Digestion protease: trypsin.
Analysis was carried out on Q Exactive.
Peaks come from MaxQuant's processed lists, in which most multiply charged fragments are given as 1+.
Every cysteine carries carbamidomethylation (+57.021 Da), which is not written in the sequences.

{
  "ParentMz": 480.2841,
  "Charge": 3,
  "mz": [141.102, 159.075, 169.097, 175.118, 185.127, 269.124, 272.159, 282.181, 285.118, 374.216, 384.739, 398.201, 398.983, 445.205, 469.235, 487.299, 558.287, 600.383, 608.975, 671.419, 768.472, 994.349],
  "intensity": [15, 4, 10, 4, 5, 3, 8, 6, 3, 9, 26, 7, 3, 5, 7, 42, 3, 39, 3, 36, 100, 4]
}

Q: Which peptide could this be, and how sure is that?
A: SAIAASGIPALLQAR - 99%

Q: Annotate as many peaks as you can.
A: {"175.12": "y1", "374.22": "y3", "487.30": "y4", "600.38": "y5", "671.42": "y6", "768.47": "y7", "384.74": "y7^2", "159.08": "b2", "272.16": "b3", "558.29": "b7", "141.10": "internal PA-CO", "169.10": "internal PA", "185.13": "internal AI", "282.18": "internal IPA"}

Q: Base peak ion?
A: At m/z 768.472 the ion is y7, which denotes the last 7 residues (PALLQAR), charge 1+.

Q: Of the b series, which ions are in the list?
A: b2, b3 and b7.

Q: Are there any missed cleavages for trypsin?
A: It has none.

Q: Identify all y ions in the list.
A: y1, y3, y4, y5, y6 and y7.